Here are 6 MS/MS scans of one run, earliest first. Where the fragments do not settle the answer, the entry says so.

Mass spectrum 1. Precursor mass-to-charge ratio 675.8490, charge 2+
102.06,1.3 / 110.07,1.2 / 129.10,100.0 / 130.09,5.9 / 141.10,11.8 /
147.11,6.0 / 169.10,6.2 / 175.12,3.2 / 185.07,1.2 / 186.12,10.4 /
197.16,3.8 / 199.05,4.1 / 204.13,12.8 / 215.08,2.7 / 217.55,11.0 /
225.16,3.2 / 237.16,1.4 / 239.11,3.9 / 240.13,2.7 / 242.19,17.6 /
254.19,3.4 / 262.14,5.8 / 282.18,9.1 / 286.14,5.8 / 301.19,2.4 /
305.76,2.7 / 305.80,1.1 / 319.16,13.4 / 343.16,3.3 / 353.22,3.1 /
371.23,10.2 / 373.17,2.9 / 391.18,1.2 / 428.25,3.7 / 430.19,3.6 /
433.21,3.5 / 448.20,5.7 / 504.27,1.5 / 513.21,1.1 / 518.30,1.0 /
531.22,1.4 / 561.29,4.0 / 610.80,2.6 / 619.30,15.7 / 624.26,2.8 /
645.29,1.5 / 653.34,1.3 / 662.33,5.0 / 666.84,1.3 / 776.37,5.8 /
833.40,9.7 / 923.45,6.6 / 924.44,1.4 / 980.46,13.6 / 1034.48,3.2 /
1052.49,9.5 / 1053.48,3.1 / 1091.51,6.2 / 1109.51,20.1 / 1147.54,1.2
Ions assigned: 147.11 y1; 262.14 y2; 448.20 y3; 561.29 y4; 662.33 y5; 776.37 y6; 833.40 y7; 980.46 y8; 1109.51 y9; 619.30 y10^2+; 242.19 b2; 371.23 b3; 518.30 b4; 129.10 y1-18; 130.09 y1-17; 430.19 y3-18; 1091.51 y9-18; 610.80 y10-17^2+; 225.16 b2-17; 353.22 b3-18; 666.84 p-18^2+; 102.06 imm. E
Peptide candidates:
1. LKEFGNTLE[Carbamidomethyl]DK (0.40)
2. LKEFGNTLED[Carbamidomethyl]K (0.30)
The peaks do not settle the modification site.

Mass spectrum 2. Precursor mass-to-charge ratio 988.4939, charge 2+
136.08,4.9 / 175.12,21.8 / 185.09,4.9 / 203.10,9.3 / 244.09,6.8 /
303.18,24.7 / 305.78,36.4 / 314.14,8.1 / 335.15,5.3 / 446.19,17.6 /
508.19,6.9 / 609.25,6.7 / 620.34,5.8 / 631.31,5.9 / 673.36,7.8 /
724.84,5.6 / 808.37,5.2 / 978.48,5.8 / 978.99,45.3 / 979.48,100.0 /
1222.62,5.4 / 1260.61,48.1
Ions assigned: no ion series assigned
Peptide candidates: no peptide assigned

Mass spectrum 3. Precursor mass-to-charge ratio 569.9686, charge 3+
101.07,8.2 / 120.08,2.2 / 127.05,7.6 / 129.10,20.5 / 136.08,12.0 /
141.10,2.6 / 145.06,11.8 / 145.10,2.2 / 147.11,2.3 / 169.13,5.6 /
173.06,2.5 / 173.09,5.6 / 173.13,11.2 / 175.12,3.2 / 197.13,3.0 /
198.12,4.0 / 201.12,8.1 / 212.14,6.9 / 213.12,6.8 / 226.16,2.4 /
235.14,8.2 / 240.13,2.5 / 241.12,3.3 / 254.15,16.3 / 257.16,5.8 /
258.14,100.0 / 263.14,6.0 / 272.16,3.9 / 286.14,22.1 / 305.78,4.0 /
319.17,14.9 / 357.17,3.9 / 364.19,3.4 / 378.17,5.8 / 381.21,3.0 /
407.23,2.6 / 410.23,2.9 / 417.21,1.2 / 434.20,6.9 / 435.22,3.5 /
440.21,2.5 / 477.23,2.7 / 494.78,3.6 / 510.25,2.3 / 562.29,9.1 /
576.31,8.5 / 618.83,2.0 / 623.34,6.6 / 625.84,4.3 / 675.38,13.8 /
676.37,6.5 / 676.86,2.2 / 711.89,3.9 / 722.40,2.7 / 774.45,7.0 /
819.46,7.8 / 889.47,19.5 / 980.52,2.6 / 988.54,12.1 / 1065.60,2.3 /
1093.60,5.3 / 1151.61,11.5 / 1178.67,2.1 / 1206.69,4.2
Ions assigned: 175.12 y1; 319.17 y3; 434.20 y4; 562.29 y5; 675.38 y6; 774.45 y7; 889.47 y8; 988.54 y9; 494.78 y9^2+; 1151.61 y10; 576.31 y10^2+; 625.84 y11^2+; 711.89 y13^2+; 173.06 b1; 286.14 b2; 357.17 b3; 440.21 b4-18; 145.06 a1; 258.14 a2; 145.10 internal AT-28; 173.09 internal AT; 173.13 internal TV-28; 201.12 internal TV; 235.14 internal VY-28; 254.15 internal ATV-18; 263.14 internal VY; 272.16 internal ATV; 364.19 internal TVY; 378.17 internal YVD; 435.22 internal ATVY; 477.23 internal VYVD; 136.08 imm. Y
Peptide candidates:
1. [Carbamidomethyl]-DLATVYVDVLKDSGR (0.70)
2. D[Carbamidomethyl]LATVYVDVLKDSGR (0.20)
The peaks do not settle the modification site.

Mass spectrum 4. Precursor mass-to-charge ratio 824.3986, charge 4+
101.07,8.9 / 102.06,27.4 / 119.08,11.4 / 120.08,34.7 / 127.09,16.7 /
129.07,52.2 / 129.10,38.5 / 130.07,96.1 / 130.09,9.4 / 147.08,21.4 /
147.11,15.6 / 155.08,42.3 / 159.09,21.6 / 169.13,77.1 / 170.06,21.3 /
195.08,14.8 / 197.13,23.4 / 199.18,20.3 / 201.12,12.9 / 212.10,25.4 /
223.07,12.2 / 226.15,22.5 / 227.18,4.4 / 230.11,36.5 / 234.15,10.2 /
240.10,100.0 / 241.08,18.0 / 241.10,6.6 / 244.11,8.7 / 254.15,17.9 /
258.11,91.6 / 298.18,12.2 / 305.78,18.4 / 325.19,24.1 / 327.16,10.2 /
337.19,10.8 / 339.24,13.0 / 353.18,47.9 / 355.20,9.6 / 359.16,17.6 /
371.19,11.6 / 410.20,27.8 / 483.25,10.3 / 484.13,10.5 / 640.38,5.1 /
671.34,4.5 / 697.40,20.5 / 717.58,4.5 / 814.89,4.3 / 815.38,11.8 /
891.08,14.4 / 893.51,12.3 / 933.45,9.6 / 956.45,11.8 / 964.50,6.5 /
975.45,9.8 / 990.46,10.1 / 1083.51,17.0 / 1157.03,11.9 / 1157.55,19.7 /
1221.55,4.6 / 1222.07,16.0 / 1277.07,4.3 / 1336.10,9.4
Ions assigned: 147.11 y1; 234.15 y2; 964.50 y8; 990.46 y16^2+; 1083.51 y17^2+; 1157.03 y18^2+; 1221.55 y19^2+; 1336.10 y21^2+; 891.08 y21^3+; 956.45 y23^3+; 975.45 y24^3+; 258.11 b2; 371.19 b3; 129.10 y1-18; 130.09 y1-17; 1277.07 y20-17^2+; 240.10 b2-18; 241.08 b2-17; 353.18 b3-18; 410.20 b4-18; 1157.55 b19-17^2+; 102.06 a1; 230.11 a2; 127.09 internal GP-28; 155.08 internal GP; 169.13 internal PV-28; 197.13 internal PV; 201.12 internal VT; 254.15 internal GPV; 298.18 internal PVT; 355.20 internal GPVT; 101.07 imm. Q; 120.08 imm. F; 159.09 imm. W
Peptide candidates:
1. EQLGPVTQEFWDNLEK[Carbamidomethyl]ETEGLRQEM[Oxidation]SK (0.10)
2. EQLGPVTQEFWDNLEKETEGLRQE[Carbamidomethyl]M[Oxidation]SK (0.05)
3. EQLGPVTQEFWDNLEKETE[Carbamidomethyl]GLRQEM[Oxidation]SK (0.05)
4. EQLGPVTQEFWDNLEKE[Carbamidomethyl]TEGLRQEM[Oxidation]SK (0.05)
The peaks do not settle the modification site.

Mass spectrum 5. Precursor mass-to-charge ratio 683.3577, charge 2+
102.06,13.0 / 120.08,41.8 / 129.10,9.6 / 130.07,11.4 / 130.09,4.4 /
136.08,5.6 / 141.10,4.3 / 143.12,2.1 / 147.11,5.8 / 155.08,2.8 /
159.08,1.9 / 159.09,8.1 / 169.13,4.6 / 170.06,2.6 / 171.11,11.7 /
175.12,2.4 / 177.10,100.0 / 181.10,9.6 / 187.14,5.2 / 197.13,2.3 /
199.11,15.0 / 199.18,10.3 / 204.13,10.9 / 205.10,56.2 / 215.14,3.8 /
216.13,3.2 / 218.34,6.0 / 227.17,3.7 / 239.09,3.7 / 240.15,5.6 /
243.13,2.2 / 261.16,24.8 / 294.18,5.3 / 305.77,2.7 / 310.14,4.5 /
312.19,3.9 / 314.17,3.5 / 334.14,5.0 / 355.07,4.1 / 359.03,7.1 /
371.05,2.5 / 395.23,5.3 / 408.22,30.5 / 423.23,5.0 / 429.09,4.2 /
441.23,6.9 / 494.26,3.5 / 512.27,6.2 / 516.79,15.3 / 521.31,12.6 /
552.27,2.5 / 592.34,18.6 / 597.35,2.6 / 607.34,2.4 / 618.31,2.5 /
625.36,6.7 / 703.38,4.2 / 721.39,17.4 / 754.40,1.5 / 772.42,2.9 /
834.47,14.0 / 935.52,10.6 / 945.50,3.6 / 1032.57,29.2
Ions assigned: no ion series assigned
Peptide candidates: unassigned

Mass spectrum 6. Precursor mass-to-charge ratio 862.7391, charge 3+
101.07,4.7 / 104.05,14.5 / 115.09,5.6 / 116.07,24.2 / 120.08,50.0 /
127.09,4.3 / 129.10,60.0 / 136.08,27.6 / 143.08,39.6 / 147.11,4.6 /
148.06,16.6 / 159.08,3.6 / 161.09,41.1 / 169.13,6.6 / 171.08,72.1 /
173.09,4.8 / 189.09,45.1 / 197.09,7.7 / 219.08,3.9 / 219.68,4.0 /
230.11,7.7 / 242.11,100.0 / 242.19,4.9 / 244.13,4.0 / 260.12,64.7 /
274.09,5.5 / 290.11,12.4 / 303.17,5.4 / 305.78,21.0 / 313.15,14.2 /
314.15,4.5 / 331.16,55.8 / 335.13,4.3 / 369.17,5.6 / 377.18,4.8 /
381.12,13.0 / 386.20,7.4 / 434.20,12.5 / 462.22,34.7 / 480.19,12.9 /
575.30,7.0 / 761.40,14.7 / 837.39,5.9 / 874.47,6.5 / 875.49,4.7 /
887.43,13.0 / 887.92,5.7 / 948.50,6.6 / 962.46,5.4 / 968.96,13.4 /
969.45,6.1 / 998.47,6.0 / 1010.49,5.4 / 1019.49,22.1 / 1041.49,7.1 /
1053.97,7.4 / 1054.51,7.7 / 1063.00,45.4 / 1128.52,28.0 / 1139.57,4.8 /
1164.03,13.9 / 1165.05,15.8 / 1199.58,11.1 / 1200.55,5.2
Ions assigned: 148.06 y1; 462.22 y4; 575.30 y5; 761.40 y7; 887.43 y16^2+; 968.96 y17^2+; 1019.49 y18^2+; 1063.00 y19^2+; 1128.52 y20^2+; 1164.03 y21^2+; 1199.58 y22^2+; 189.09 b2; 260.12 b3; 331.16 b4; 1010.49 y18-18^2+; 1054.51 y19-17^2+; 171.08 b2-18; 242.11 b3-18; 313.15 b4-18; 161.09 a2; 303.17 a4; 115.09 internal AA-28; 143.08 internal AA; 159.08 internal TG; 173.09 internal TA; 219.08 internal MS; 242.19 internal LK; 244.13 internal TAA; 101.07 imm. Q; 104.05 imm. M; 120.08 imm. F; 136.08 imm. Y
Peptide candidates:
1. STAAMSTYTGIFTDQVLSVLKGEE with a potassium ion in place of a proton (+37.956 Da); the site is not settled (0.40)

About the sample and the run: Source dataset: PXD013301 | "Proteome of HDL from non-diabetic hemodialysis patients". organism=Homo sapiens. Experimental condition: material: HDL from plasma; clinical group: hemodialysis, non-diabetic. The protease here was trypsin. The measurements were made on Q Exactive.